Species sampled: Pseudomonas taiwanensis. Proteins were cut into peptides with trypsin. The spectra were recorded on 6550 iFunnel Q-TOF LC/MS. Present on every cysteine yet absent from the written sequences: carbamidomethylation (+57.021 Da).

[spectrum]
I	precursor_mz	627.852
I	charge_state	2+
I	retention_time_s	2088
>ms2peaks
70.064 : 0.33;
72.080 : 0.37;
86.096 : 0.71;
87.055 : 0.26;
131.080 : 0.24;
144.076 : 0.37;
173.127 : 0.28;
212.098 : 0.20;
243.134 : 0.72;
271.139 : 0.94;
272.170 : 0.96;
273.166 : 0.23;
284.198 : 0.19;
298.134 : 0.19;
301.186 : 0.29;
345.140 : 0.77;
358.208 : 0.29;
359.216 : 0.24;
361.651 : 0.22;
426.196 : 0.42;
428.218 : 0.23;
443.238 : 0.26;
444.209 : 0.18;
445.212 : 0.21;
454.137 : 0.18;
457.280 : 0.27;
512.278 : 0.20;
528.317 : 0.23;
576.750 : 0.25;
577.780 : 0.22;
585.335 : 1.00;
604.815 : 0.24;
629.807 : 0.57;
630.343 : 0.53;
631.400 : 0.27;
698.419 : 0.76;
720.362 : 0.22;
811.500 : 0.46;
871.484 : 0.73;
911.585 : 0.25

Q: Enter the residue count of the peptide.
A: 14 residues long.

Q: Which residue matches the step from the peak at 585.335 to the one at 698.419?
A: The spacing of 113.084 matches leucine or isoleucine (L/I), whose residue mass is 113.084.

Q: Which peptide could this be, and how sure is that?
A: SADAVLLGAVGGPK
Confidence: very strong

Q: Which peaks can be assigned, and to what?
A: 70.064 is immonium P, 72.080 is immonium V, 86.096 is immonium L/I, 131.080 is a2, 284.198 is int. AVL, 301.186 is y3, 345.140 is b4, 358.208 is y4, 426.196 is b5-H2O, 444.209 is b5, 457.280 is y5, 528.317 is y6, 585.335 is y7, 698.419 is y8, 811.500 is y9

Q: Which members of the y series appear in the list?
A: y3, y4, y5, y6, y7, y8 and y9.